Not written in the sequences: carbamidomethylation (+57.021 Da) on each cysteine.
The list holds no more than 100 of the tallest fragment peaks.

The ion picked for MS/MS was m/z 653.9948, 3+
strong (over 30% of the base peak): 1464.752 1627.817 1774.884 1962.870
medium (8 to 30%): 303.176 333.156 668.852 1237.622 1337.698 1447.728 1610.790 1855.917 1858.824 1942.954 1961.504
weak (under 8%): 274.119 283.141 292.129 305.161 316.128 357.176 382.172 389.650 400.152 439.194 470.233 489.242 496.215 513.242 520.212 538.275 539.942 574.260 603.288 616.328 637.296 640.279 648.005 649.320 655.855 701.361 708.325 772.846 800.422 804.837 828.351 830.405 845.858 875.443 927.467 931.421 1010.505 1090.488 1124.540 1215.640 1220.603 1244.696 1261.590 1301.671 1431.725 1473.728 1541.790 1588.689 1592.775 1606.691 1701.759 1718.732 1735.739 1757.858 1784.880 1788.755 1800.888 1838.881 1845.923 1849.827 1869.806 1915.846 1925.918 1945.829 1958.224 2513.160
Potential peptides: no confident match
Precursor neutral mass: 1958.963 Da

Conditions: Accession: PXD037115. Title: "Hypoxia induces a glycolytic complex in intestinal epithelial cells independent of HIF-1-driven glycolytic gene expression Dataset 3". The sample under study is from Homo sapiens. Conditions of this sample: strain: Caco-2; material: cells. Enzymatic digestion was performed using trypsin. For these measurements the instrument was Q Exactive. Fragment peaks have been charge-reduced to 1+ wherever their charge could be determined.